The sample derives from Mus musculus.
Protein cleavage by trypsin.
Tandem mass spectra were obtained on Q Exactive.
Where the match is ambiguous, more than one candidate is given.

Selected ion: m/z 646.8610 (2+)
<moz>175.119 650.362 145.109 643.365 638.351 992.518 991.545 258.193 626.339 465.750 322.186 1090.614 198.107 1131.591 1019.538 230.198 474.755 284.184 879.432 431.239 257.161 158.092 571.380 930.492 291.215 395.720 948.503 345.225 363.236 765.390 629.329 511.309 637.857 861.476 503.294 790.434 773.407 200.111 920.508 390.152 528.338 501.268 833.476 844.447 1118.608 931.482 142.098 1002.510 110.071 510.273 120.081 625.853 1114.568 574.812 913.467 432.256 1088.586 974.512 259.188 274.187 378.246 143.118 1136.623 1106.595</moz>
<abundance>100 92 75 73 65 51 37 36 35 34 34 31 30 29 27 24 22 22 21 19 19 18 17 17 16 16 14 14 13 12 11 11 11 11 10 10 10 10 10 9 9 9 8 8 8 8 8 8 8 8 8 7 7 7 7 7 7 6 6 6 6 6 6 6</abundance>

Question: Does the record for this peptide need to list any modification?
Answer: Yes, it has an iTRAQ 4-plex tag on the N-terminus.

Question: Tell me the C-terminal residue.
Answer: Arginine, written R.

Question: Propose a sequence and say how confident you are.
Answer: [iTRAQ4plex]-RLNDFASAVR - secure

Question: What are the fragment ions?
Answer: y1+ 175.119 | y2+ 274.187 | y3+ 345.225 | y4+ 432.256 | y5+ 503.294 | y6+ 650.362 | y7+ 765.390 | y8+ 879.432 | y9+ 992.518 | b3+ 528.338 | b4+ 643.365 | b5+ 790.434 | b5++ 395.720 | b6+ 861.476 | b6++ 431.239 | b7+ 948.503 | b7++ 474.755 | b8+ 1019.538 | b8++ 510.273 | b9+ 1118.608 | y1-NH3+ 158.092 | y2-NH3+ 257.161 | y9-H2O+ 974.512 | b3-NH3+ 511.309 | b4-NH3+ 626.339 | b5-NH3+ 773.407 | b6-NH3+ 844.447 | b7-H2O+ 930.492 | b7-NH3+ 931.482 | b7-H2O++ 465.750 | b8-NH3+ 1002.510 | b8-H2O++ 501.268 | a6+ 833.476 | a7+ 920.508 | a8+ 991.545 | a9+ 1090.614 | prec-H2O++ 637.857 | prec-NH3++ 638.351 | imm(F) 120.081 | whole tag 145.109